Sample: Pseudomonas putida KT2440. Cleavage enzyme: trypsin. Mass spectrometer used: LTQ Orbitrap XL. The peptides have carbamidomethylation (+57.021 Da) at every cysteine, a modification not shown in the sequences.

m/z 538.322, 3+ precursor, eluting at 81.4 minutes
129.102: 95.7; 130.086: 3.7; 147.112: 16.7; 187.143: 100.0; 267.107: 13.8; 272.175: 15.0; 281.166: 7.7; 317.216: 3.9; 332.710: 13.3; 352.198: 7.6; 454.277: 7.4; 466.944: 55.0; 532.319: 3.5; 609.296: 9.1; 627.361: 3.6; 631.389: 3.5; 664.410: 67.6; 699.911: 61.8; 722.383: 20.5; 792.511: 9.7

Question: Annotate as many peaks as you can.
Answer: 147.112 is y1; 317.216 is y3; 454.277 is y4; 664.410 is y6; 332.710 is y6²⁺; 792.511 is y7; 631.389 is y11²⁺; 699.911 is y12²⁺; 466.944 is y12³⁺; 352.198 is b3; 609.296 is b5; 722.383 is b6; 129.102 is y1-H2O; 130.086 is y1-NH3; 187.143 is a2; 532.319 is precursor-H2O³⁺; 267.107 is internal-HE

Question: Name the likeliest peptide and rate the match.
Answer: TLHEQLVKPLHGLK, 99%